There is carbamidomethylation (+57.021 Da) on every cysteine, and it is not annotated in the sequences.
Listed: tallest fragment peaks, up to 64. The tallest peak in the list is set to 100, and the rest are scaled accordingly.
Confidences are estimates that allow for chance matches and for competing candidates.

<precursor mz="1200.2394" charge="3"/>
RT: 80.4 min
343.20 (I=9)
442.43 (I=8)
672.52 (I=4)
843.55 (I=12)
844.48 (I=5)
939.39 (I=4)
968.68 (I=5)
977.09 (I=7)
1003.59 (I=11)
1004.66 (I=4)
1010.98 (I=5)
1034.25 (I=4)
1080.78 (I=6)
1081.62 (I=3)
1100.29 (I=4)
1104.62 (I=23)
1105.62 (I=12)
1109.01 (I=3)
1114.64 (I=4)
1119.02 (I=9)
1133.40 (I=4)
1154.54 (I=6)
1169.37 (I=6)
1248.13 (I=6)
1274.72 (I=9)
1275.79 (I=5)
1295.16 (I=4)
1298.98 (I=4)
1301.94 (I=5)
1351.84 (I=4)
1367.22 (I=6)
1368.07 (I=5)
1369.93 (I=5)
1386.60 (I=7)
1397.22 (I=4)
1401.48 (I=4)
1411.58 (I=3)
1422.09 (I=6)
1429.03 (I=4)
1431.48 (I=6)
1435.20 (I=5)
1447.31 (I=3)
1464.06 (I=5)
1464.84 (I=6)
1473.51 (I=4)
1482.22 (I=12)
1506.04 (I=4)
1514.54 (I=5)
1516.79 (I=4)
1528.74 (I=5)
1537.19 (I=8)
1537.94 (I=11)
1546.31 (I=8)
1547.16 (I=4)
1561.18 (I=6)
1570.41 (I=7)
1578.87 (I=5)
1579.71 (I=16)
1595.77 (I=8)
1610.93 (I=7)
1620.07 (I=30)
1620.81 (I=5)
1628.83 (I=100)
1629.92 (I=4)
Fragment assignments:
- 343.20: y3+
- 442.43: y4+
- 672.52: y6+
- 843.55: y8+
- 1003.59: y9+
- 1104.62: y10+
- 1274.72: y12+
- 1516.79: y14+
- 1367.22: y24++
- 1482.22: y26++
- 1546.31: y27++
- 1595.77: y28++
- 1386.60: b11+
- 1248.13: b21++
- 1537.19: y27-H2O++
- 1620.07: b28-H2O++
- 1628.83: b28++ or b13-H2O+
- 844.48: y8+ iso1
- 1004.66: y9+ iso1
- 1105.62: y10+ iso1
- 1275.79: y12+ iso1
Suggested sequence: NYMVQTEDQ(deam)YIFIHDALLEAVTCGNTEVPAR (prob. 0.85)
Modified residues: deamidation on Q9; Elemental formula: C157H240N40O53S2; Precursor mass error: +5.8 ppm; Bond coverage: 13 of 30; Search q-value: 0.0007

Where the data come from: Species in the dataset: Mus musculus and Rattus norvegicus. Experimental condition: material: brain membrane fraction; treatment: affinity purification with anti-NRX1-3; method: Orbitrap Elite, CID top10. Digestion of the proteins employed trypsin. Fragmentation type: CID. Expect fragment mass errors of up to 0.5 m/z.